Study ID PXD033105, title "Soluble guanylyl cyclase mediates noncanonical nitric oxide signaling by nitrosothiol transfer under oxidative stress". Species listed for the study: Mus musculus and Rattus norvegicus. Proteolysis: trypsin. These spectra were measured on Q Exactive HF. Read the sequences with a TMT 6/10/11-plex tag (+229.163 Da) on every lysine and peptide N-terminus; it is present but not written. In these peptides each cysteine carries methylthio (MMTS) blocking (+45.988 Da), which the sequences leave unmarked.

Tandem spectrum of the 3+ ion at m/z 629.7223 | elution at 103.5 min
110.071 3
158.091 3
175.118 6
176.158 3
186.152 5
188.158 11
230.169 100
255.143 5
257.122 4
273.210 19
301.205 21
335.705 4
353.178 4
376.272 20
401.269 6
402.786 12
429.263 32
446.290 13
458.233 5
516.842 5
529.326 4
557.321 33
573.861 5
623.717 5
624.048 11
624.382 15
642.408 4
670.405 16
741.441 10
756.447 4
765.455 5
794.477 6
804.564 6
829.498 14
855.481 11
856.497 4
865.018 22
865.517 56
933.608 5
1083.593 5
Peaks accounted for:
| m/z | ion |
|---|---|
| 230.169 | intact tag |
| 557.321 | b3 |
| 429.263 | b2 |
| 301.205 | b1 |
| 376.272 | y1 |
| 273.210 | a1 |
| 670.405 | b4 |
| 624.382 | parent-NH3^3+ M+1 |
| 402.786 | y3^2+ |
| 855.481 | b6 |
| 624.048 | parent-NH3^3+ |
| 741.441 | b5 |
| 804.564 | y3 |
| 401.269 | a2 |
| 623.717 | parent-H2O^3+ |
| 516.842 | y5^2+ |
| 1083.593 | b8 |
| 933.608 | y4 |
| 573.861 | y6^2+ |
| 756.447 | b10^2+ |
| 257.122 | internal-QQ |
| 529.326 | a3 |
| 642.408 | a4 |
What it could be:
1) AQQLANVEAKK | secure
PTMs: only the fixed ones | Bonds covered: 9 of 10 | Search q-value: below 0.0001 | Source protein: Major vault protein (Mvp, Q62667) | Position in protein: 784-794 | Measured neutral mass: 1886.145 Da | Residues whose order the peaks leave open: A9-K10